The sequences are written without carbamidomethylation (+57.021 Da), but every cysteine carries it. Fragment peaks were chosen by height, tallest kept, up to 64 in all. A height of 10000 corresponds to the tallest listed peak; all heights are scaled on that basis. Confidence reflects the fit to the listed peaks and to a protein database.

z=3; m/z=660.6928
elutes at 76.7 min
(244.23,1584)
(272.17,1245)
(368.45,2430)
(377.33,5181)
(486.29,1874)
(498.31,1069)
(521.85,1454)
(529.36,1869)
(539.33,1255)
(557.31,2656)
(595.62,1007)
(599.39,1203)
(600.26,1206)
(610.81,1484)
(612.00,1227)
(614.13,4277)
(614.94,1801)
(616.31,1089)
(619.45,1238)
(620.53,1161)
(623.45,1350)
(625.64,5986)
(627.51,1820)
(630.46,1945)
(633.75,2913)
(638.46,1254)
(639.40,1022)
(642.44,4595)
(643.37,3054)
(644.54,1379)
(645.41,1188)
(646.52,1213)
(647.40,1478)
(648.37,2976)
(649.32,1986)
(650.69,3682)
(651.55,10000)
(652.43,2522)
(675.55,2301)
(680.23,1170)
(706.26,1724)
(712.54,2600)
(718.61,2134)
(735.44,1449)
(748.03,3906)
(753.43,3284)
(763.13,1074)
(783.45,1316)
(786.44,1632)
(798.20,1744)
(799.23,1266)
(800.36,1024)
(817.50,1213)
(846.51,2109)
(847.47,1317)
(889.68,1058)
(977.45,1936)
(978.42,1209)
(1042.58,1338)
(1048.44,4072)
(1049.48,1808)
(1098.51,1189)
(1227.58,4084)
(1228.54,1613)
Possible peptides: {"ALVIEAEDKEEPVATPIR": "90%"}
Elemental formula: C87H146N22O30
Precursor error: -0.5 ppm
Bonds covered: 4 of 17
Order not shown by the fragments: A1-E10, P12-V13, T15-R18
Assignments:
| m/z | ion |
|---|---|
| 377.33 | y7 2+ |
| 486.29 | y4 |
| 539.33 | y5-H2O |
| 557.31 | y5 |
| 614.13 | b11 2+ |
| 638.46 | y6-H2O |
| 712.54 | b13 2+ |
| 735.44 | y7-H2O |
| 748.03 | b14 2+ |
| 753.43 | y7 |
| 1098.51 | b10 |
| 1227.58 | b11 |
| 1228.54 | b11 M+1 |

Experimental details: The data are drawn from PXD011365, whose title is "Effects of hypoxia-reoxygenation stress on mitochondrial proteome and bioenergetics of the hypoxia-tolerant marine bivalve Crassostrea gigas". Organism of origin: Magallana gigas. Proteolysis: trypsin. Dissociation method: CID. Fragment tolerance: 0.5 m/z.